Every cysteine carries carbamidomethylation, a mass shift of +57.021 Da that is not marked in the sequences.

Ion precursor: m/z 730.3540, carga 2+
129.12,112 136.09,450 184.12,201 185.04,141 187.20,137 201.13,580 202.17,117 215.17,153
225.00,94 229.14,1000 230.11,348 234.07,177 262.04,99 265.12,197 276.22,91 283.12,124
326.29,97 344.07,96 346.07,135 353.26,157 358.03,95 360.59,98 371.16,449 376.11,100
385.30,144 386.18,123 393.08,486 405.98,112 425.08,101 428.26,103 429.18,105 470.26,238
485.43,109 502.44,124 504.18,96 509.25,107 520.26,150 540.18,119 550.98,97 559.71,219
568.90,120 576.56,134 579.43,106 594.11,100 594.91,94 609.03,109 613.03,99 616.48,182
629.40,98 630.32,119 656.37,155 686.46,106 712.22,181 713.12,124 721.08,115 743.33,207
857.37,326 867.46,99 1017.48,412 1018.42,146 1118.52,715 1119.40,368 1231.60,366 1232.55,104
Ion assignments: 234.07 -> y2+ | 371.16 -> y3+ | 470.26 -> y4+ | 656.37 -> y5+ | 743.33 -> y6+ | 857.37 -> y7+ | 429.18 -> y7++ | 1017.48 -> y8+ | 509.25 -> y8++ | 1118.52 -> y9+ | 559.71 -> y9++ | 1231.60 -> y10+ | 616.48 -> y10++ | 229.14 -> b2+ | 129.12 -> y1-H2O+ | 201.13 -> a2+ | 1018.42 -> y8+ isotope | 1119.40 -> y9+ isotope | 1232.55 -> y10+ isotope
Interpretation: VEITCNSWVHSK (0.99)
Monoisotopic mass: 1458.6925 Da; Precursor error: +0.6 ppm; Intensity explained: 49%; Bonds covered: 9 of 11; Neutral mass: 1458.693 Da; Order not fixed by the main ion series: V1-E2, S11-K12

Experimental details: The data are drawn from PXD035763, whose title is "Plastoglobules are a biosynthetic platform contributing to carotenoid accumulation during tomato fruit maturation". The material is from Solanum lycopersicum. Sample conditions: strain: Micro-Tom; material: fruit plastoglobules. Proteins were proteolysed with trypsin. Note that the instrument was Orbitrap Exploris 480. Expect fragment mass errors of up to 0.5 m/z.